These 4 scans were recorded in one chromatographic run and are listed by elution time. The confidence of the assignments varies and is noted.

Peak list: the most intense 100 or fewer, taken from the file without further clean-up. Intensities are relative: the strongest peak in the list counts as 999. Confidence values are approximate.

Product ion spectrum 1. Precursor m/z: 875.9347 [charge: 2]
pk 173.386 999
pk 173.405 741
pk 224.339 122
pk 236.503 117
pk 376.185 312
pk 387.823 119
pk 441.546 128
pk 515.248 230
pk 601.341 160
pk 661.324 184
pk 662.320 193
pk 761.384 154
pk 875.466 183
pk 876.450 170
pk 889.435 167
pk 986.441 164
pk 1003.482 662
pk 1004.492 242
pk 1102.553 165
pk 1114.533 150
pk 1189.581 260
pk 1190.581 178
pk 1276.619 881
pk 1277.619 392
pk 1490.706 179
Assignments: 662.320 y6, 761.384 y7 +V, 889.435 y8 +Q, 1003.482 y9 +N, 1102.553 y10 +V, 1189.581 y11 +S, 1276.619 y12 +S, 1490.706 y14 +DV, 376.185 b3 +IFD, 986.441 y9-NH3, 1004.492 y9 isotope, 1190.581 y11 isotope, 1277.619 y12 isotope
ID: IFDVSSVNQVGSDQ[+0.9840]VR
Conf.: 0.80
Next best: IFDVSSVNQ[+0.9840]VGSDQVR (0.05)

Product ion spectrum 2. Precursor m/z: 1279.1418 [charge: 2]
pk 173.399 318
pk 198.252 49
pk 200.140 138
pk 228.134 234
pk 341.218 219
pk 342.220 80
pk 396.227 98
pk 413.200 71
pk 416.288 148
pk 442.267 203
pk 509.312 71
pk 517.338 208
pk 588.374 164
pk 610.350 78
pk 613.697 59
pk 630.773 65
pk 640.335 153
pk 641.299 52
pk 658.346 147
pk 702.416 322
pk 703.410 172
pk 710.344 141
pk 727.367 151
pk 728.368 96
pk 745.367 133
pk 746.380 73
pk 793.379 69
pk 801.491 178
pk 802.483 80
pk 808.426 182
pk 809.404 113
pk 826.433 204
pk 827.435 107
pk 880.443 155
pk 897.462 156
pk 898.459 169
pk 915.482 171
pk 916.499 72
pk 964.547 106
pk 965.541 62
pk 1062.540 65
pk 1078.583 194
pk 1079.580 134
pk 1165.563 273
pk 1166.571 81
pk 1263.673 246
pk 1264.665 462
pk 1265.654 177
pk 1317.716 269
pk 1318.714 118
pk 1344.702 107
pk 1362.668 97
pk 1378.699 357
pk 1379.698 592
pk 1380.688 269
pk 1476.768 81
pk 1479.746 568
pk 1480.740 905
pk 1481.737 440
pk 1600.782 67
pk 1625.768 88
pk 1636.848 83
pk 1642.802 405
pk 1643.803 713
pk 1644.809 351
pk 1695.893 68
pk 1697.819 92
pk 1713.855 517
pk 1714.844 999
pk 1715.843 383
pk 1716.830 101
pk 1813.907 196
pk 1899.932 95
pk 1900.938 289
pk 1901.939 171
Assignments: 416.288 y4, 517.338 y5 +T, 588.374 y6 +A, 702.416 y7 +N, 801.491 y8 +V, 964.547 y9 +Y, 1078.583 y10 +N, 1263.673 y12 +GQ, 1378.699 y13 +N[+0.9840], 1479.746 y14 +T, 1642.802 y15 +Y, 1713.855 y16 +A, 1899.932 y18 +SV, 1165.563 y22 2+, 228.134 b2 +NL, 341.218 b3 +L, 442.267 b4 +T, 658.346 b6 +SE, 745.367 b7 +S, 915.482 b9 +VA, 1625.768 y15-NH3, 640.335 b6-H2O, 727.367 b7-H2O, 826.433 b8-H2O, 897.462 b9-H2O, 898.459 b9-NH3, 200.140 a2, 342.220 b3 isotope, 728.368 b7-H2O isotope, 827.435 b8-H2O isotope, 1079.580 y10 isotope, 1379.698 y13 isotope, 1480.740 y14 isotope, 1481.737 y14 2nd isotope, 1643.803 y15 isotope, 1644.809 y15 2nd isotope, 1714.844 y16 isotope, 1715.843 y16 2nd isotope
ID: NLLTSESVAYTN[+0.9840]GQNYVNATGLVK
Conf.: 0.85
Next best: NLLTSESVAYTNGQ[+0.9840]NYVNATGLVK (0.10)

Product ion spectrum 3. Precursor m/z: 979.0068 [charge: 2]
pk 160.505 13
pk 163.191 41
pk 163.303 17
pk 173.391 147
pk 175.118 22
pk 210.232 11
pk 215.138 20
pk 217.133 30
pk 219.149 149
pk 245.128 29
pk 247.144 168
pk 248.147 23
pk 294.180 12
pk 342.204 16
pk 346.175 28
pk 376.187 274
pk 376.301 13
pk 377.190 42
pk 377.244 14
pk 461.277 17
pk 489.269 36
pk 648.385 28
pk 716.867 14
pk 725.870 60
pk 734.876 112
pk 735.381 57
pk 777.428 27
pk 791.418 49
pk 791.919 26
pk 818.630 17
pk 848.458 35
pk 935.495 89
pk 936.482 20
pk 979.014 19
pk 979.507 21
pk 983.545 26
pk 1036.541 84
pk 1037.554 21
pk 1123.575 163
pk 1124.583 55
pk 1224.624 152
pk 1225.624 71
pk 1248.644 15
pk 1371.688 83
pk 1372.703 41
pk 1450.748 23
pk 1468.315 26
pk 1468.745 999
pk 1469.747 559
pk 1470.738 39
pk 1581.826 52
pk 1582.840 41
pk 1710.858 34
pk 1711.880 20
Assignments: 175.118 y1 +R, 648.385 y5, 777.428 y6 +E, 848.458 y7 +A, 935.495 y8 +S, 1036.541 y9 +T, 1123.575 y10 +S, 1224.624 y11 +T, 1371.688 y12 +F, 1468.745 y13 +P, 734.876 y13 2+, 1581.826 y14 +L, 791.418 y14 2+, 1710.858 y15 +E, 247.144 b2 +FV, 376.187 b3 +E, 489.269 b4 +L, 725.870 y13-H2O 2+, 219.149 a2, 461.277 a4, 979.014 parent 2+, 217.133 int(PF-CO), 245.128 int(PF), 342.204 int(VEL), 346.175 int(PFT), 248.147 b2 isotope, 377.190 b3 isotope, 735.381 y13 2+ isotope, 791.919 y14 2+ isotope, 1124.583 y10 isotope, 1225.624 y11 isotope, 1372.703 y12 isotope, 1469.747 y13 isotope, 1470.738 y13 2nd isotope, 1582.840 y14 isotope
ID: FVELPFTSTSAEFNVLR
Conf.: 0.99
Next best: -

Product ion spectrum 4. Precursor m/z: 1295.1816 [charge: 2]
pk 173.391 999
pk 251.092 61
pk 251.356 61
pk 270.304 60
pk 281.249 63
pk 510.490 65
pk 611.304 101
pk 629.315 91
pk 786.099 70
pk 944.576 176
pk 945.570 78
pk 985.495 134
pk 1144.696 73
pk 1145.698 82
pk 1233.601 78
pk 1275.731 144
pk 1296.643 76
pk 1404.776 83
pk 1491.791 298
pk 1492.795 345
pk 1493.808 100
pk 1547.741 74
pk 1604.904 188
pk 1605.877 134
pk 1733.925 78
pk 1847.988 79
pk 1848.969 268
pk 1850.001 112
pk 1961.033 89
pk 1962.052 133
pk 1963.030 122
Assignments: 944.576 y8, 1144.696 y10 +TV, 1275.731 y11 +M, 1404.776 y12 +E, 1491.791 y13 +S, 1604.904 y14 +I, 1733.925 y15 +Q[+0.9840], 1848.969 y16 +D, 1962.052 y17 +L, 985.495 b9, 611.304 b6-NH3, 1145.698 y10 isotope, 1492.795 y13 isotope, 1493.808 y13 2nd isotope
ID: ADVQTLLDQ[+0.9840]ISEMTVIELSELLK
Conf.: 0.80
Next best: ADVQ[+0.9840]TLLDQISEMTVIELSELLK (0.10)

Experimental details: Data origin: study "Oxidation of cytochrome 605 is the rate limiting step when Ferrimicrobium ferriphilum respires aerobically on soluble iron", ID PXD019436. Biological source: Ferrimicrobium acidiphilum DSM 19497. Conditions of this sample: run type: fraction series; strain: DSM 19497; material: cells; fraction: basic reverse phase fraction 01. Proteolysis was carried out with trypsin. Setup: Orbitrap Fusion, HCD.